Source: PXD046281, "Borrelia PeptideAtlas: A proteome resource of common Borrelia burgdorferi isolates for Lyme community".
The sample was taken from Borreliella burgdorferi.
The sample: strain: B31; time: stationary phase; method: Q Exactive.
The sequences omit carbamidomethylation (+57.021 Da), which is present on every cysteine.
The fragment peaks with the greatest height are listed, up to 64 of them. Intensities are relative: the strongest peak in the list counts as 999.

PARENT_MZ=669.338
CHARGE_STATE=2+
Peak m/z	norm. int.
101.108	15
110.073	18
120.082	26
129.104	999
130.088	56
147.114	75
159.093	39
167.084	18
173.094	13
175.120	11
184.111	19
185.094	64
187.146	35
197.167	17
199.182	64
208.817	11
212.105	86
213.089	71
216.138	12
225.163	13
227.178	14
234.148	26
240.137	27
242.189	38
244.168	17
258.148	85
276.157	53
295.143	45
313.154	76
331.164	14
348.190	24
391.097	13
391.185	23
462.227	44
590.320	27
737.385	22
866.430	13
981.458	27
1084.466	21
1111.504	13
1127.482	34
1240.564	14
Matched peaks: -
Best match: not identified
Precursor neutral mass: 1336.661 Da